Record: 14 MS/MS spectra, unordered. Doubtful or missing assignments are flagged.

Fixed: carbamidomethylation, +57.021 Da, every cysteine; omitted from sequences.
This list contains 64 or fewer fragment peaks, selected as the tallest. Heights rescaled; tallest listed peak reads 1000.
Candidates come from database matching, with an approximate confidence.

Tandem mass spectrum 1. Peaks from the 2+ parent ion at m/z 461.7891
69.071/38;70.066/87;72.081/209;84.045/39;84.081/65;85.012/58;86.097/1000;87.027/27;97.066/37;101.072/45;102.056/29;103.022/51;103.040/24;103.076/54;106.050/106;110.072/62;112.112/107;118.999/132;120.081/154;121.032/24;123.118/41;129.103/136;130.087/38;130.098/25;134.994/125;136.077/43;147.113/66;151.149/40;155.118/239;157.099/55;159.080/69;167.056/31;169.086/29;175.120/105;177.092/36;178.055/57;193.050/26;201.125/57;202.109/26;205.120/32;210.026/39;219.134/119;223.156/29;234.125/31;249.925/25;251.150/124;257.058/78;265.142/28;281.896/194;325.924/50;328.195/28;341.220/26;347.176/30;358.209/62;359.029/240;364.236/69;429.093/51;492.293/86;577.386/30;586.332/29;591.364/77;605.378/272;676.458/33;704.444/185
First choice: IHIAGLVIS
Conf.: 0.99
Intensity explained: 43% | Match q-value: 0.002
Annotated peaks:
72.081 imm V
86.097 imm L/I
106.050 y1
110.072 imm H
201.125 y2-H2O
219.134 y2
223.156 a2
251.150 b2
341.220 AGLV internal
364.236 b3
492.293 b5
577.386 a6
605.378 b6
704.444 b7

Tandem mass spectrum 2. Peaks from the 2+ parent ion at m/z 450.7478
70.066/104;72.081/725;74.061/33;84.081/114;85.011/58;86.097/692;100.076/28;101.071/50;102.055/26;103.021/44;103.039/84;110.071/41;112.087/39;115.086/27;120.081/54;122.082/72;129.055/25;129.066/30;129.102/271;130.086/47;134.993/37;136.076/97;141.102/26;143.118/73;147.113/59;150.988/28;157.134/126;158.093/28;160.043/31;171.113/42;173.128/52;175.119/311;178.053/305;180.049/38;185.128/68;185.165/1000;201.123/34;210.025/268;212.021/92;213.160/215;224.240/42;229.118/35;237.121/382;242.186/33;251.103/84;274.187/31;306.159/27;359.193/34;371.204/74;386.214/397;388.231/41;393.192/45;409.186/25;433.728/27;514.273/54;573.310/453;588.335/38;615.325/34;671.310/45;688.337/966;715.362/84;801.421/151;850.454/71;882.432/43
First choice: VLDGQNVR
Conf.: 0.99
Intensity explained: 56% | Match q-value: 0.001
Annotated peaks:
72.081 imm V
86.097 imm L/I
101.071 imm Q
112.087 imm R-NH3
158.093 y1-NH3
175.119 y1
185.165 a2
201.123 LD-CO internal
213.160 b2
229.118 LD internal
274.187 y2
371.204 y3-NH3
388.231 y3
573.310 y5
671.310 y6-NH3
688.337 y6
801.421 y7

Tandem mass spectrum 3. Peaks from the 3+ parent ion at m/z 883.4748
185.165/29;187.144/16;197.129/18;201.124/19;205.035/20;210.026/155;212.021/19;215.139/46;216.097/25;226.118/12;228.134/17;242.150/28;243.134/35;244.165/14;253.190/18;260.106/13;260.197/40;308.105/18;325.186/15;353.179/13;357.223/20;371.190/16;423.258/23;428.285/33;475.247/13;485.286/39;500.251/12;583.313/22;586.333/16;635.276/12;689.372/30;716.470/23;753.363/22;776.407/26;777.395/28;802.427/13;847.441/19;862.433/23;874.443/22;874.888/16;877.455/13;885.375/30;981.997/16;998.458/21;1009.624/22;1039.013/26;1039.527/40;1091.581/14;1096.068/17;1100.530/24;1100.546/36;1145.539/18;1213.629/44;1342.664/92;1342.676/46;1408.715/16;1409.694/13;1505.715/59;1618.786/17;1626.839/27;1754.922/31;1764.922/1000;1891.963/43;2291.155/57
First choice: ELITLNAHQNTETGDILGAQRPVR isolated at M+2
Conf.: 0.85
Runners-up: another sequence or form (0.15)
Intensity explained: 14% | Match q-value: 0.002
Annotated peaks:
215.139 a2
243.134 b2
753.363 b14-NH3++
981.997 y18++
1009.624 y9
1039.013 y19++
1505.715 b14-NH3
1626.839 y15
1754.922 y16
1891.963 y17
2291.155 y21

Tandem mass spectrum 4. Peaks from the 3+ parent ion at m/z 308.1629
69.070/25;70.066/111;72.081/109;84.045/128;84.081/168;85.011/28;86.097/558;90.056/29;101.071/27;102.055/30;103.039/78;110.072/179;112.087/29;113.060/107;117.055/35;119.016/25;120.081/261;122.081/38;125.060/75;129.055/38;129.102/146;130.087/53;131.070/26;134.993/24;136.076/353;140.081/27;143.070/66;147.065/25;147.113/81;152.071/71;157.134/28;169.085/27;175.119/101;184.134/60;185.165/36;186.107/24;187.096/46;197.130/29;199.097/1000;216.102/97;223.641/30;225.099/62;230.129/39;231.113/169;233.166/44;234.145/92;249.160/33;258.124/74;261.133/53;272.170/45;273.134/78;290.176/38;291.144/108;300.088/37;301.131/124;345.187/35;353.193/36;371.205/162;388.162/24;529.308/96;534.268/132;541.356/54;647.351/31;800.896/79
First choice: QFIYHSK
Conf.: 0.80
Runners-up: another sequence or form (0.20)
Annotated peaks:
84.045 imm Q-NH3
84.081 imm K-NH3
86.097 imm L/I
101.071 a1
110.072 imm H
120.081 imm F
129.102 y1-H2O
130.087 y1-NH3
136.076 imm Y
147.113 y1
186.107 y3++
234.145 y2
258.124 b2-H2O
353.193 y3-H2O
371.205 y3
388.162 YHS internal
534.268 y4
647.351 y5

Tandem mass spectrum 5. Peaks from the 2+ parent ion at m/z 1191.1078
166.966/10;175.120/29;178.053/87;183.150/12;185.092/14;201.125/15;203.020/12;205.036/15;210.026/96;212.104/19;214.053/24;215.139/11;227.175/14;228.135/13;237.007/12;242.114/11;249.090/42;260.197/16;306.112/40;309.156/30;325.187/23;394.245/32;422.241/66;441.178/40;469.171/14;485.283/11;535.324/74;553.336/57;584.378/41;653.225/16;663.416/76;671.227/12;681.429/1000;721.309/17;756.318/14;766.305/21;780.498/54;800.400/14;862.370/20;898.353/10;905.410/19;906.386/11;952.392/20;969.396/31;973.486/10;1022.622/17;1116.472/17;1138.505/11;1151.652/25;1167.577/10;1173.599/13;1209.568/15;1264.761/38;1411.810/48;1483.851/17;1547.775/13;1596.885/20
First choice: TM(ox)GYSDLNAFIEELVPPNILK isolated at M+1
Conf.: 0.99
Intensity explained: 71% | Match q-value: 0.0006
Annotated peaks:
185.092 b2-CH4SO
212.104 PN internal
227.175 IL internal
228.135 LN internal
242.114 b3-CH4SO
249.090 b2
260.197 y2
306.112 b3
309.156 PPN internal
325.187 PNI internal
422.241 PPNI internal
441.178 a4
469.171 b4
535.324 PPNIL internal
584.378 y5
653.225 b6-H2O
671.227 b6
681.429 y6
766.305 b7-H2O
780.498 y7
898.353 b8
969.396 b9
1022.622 y9
1116.472 b10
1151.652 y10
1264.761 y11
1411.810 y12
1596.885 y14

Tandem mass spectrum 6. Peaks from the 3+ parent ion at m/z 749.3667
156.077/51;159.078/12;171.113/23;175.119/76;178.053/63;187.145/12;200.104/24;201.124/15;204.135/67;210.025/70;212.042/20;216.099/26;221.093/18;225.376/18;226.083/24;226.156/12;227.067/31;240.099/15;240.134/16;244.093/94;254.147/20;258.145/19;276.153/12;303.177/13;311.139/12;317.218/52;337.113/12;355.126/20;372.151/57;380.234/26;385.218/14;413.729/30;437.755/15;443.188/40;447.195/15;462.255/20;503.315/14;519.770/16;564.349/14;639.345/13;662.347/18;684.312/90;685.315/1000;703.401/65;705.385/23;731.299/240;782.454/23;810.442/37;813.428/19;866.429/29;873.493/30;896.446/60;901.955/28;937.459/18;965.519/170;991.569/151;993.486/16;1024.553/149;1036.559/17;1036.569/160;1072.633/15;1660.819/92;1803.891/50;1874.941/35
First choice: DQQAAAGNSSQDNKQANTVLGK isolated at M+1
Conf.: 0.90
Intensity explained: 16% | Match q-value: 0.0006
Annotated peaks:
204.135 y2
216.099 a2
226.083 b2-H2O
227.067 b2-NH3
244.093 b2
317.218 y3
355.126 b3-NH3
372.151 b3
443.188 b4
866.429 y17++
901.955 y18++
937.459 y19++
1660.819 y16

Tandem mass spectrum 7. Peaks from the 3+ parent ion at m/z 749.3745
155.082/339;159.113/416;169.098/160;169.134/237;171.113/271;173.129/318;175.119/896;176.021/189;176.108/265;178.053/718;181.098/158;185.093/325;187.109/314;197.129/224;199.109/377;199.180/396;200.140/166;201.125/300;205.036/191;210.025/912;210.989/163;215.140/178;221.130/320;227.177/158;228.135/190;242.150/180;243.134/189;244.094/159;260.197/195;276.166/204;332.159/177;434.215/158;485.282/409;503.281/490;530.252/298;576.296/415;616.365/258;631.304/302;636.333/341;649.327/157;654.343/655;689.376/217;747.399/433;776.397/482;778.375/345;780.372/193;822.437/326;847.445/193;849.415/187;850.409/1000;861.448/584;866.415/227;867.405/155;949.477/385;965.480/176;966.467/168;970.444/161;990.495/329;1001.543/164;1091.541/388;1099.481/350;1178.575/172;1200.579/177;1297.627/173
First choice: TPTPVSAPATGSSTENMLDQLK isolated at M+1
Conf.: 0.99
Intensity explained: 27% | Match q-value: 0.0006
Annotated peaks:
171.113 a2
181.098 b2-H2O
199.109 b2
260.197 y2
503.281 y4
616.365 y5
636.333 b7-H2O
649.327 y19+++
654.343 b7
747.399 y6
822.437 b9
861.448 y7
866.415 y17-H2O++
990.495 y8
1091.541 y9
1178.575 y10

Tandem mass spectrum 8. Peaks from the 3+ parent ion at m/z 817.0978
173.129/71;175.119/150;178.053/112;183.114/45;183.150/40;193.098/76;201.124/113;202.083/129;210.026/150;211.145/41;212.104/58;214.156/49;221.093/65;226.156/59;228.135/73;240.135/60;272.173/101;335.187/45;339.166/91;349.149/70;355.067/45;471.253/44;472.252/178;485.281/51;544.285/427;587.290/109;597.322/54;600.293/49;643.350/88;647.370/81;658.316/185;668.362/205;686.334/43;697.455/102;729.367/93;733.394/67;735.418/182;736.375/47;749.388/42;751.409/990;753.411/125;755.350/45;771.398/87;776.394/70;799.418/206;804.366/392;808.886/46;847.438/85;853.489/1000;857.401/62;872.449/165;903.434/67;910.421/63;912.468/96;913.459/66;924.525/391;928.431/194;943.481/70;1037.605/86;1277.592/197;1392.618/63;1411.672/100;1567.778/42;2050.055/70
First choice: AAEKAEEQAPKEEIAPLVPSANR isolated at M+1
Conf.: 0.90
Intensity explained: 34% | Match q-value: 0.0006
Annotated peaks:
175.119 y1
471.253 b5
544.285 y5
597.322 PKEEI internal
600.293 b6
643.350 y6
668.362 PKEEIA internal
853.489 y8
857.401 b8
910.421 b9-H2O
924.525 y9
928.431 b9
1037.605 y10
1411.672 b13

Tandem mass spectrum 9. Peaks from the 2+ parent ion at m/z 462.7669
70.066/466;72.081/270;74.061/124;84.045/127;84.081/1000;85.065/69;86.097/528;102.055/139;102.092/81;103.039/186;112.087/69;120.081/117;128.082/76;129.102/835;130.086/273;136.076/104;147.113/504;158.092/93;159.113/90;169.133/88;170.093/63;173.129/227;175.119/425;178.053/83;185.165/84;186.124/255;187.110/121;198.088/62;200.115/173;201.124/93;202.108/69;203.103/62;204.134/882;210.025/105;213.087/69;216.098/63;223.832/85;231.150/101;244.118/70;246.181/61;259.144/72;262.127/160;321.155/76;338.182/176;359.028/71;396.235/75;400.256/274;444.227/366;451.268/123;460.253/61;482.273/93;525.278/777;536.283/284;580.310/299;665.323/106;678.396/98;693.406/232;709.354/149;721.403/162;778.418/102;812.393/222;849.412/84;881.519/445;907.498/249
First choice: (carb)-RPVEPVGK
Conf.: 0.85
Runners-up: another sequence or form (0.15)
Intensity explained: 51% | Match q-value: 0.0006
Annotated peaks:
70.066 imm P
72.081 imm V
84.045 imm E-H2O
84.081 imm K-NH3
102.055 imm E
112.087 imm R-NH3
129.102 y1-H2O
130.086 y1-NH3
147.113 y1
186.124 y2-H2O
187.110 y2-NH3
200.115 b1
204.134 y2
396.235 b3
400.256 y4
525.278 b4
693.406 a6
721.403 b6
778.418 b7

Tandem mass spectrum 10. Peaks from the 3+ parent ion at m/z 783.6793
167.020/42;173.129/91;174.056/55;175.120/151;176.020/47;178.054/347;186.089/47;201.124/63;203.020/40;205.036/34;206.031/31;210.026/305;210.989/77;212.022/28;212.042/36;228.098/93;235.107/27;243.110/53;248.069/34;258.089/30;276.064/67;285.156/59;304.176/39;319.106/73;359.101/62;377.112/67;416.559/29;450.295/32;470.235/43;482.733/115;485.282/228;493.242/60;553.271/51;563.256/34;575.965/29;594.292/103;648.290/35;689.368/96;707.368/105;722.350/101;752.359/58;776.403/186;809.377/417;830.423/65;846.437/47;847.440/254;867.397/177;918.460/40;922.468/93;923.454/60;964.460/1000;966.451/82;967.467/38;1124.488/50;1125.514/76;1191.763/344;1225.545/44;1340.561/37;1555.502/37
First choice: VGQNATLYCDTCPCLTCSVK isolated at M+2
Conf.: 0.99
Intensity explained: 38% | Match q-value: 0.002
Annotated peaks:
285.156 b3
359.101 CDT-H2O internal
377.112 CDT internal
470.235 b5
482.733 y8++
493.242 y4
553.271 b6-H2O
594.292 y5
689.368 y6-H2O
707.368 y6
847.440 b8
867.397 y7
964.460 y8
1124.488 y9
1225.545 y10
1340.561 y11

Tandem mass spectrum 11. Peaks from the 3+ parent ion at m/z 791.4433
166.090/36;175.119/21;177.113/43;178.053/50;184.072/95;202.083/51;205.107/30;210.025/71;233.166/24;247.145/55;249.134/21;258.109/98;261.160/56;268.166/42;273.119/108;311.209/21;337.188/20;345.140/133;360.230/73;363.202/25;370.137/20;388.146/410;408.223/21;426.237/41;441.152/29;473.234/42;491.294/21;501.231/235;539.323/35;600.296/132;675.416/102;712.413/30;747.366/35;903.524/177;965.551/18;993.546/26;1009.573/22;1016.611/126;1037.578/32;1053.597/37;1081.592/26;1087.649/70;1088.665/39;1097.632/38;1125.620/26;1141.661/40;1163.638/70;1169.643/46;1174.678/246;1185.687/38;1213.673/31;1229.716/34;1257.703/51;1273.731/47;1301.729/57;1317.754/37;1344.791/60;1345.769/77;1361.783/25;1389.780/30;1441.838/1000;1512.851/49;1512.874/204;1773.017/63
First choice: (carb)-SAADIVFLAPGLSAIIDALKTSR
Conf.: 0.90
Intensity explained: 73% | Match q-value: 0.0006
Annotated peaks:
175.119 y1
184.072 b2-H2O
202.083 b2
233.166 FL-CO internal
247.145 VF internal
258.109 AAD internal
261.160 FL internal
268.166 PGL internal
273.119 b3
360.230 IVF internal
363.202 y3
370.137 b4-H2O
388.146 b4
426.237 PGLSA internal
473.234 a5
491.294 y4
501.231 b5
539.323 PGLSAI internal
600.296 b6
675.416 y6
712.413 y14-H2O++
747.366 b7
903.524 y8
1016.611 y9
1087.649 y10
1174.678 y11
1344.791 y13
1441.838 y14
1512.874 y15
1773.017 y17

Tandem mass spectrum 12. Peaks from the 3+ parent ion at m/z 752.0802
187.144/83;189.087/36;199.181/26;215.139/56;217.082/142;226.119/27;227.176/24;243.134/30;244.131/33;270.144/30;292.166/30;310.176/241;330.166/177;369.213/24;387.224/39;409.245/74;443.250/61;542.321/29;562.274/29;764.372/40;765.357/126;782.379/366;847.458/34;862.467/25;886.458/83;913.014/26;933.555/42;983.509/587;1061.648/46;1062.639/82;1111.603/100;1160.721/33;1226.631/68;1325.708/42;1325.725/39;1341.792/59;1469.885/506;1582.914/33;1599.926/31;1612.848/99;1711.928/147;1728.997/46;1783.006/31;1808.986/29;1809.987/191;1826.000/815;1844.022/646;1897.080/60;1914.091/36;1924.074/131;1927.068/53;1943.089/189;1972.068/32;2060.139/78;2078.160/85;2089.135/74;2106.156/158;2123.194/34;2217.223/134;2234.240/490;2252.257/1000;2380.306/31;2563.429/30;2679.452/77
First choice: SELIVVSSLVDKPPNLGGICR isolated at M+1
Conf.: 0.99
Intensity explained: 22% | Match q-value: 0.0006
Annotated peaks:
189.087 a2
217.082 b2
330.166 b3
387.224 VSSL internal
443.250 b4
542.321 b5
562.274 y5
847.458 y16-H2O++
886.458 y8
983.509 y9
1111.603 y10
1226.631 y11
1325.708 y12
1612.848 y15
1711.928 y16
1924.074 y18

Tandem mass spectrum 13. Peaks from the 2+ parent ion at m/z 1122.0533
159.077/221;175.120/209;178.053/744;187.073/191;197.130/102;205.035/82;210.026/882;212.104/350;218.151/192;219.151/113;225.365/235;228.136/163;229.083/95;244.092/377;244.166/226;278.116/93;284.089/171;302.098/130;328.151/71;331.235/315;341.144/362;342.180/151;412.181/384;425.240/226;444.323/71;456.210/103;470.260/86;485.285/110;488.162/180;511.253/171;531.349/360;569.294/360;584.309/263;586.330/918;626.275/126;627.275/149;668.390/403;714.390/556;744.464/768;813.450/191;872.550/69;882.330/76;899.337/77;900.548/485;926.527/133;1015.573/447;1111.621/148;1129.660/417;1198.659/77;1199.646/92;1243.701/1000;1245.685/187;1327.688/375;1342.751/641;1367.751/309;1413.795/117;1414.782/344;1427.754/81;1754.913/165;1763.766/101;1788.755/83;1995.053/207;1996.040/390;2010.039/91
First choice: DAEGDPNEAVDLDGVGGVSILAK isolated at M+2
Conf.: 0.98
Intensity explained: 39% | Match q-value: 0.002
Annotated peaks:
159.077 a2
187.073 b2
218.151 y2
284.089 EGD-H2O internal
302.098 EGD internal
331.235 y3
341.144 PNE internal
412.181 PNEA internal
444.323 y4
488.162 b5
511.253 PNEAV internal
531.349 y5
626.275 PNEAVD internal
627.275 PNEAVD internal isotope
744.464 y8
899.337 b9
900.548 y10
1015.573 y11
1111.621 y12-NH3
1243.701 y13
1342.751 y14
1413.795 y15

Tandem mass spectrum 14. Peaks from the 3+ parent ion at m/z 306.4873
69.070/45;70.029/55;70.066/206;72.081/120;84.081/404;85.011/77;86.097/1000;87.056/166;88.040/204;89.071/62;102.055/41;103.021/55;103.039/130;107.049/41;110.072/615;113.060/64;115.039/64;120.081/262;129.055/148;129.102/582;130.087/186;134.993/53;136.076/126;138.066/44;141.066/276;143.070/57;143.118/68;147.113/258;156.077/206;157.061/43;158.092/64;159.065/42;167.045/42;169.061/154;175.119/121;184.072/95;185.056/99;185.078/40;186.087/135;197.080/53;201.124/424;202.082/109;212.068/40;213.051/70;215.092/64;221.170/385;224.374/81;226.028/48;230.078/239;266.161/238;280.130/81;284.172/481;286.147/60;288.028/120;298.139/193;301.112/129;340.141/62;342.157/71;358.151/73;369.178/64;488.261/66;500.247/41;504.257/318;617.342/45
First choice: no reliable match

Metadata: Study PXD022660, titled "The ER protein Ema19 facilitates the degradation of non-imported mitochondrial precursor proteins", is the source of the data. Species listed for the study: Chlamydomonas reinhardtii and Saccharomyces cerevisiae. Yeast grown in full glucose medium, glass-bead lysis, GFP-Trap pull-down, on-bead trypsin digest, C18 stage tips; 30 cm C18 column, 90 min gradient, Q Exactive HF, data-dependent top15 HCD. The protein sample was treated with trypsin for digestion. Spectrometer: Q Exactive HF. Peaks come from MaxQuant's processed lists, in which most multiply charged fragments are given as 1+.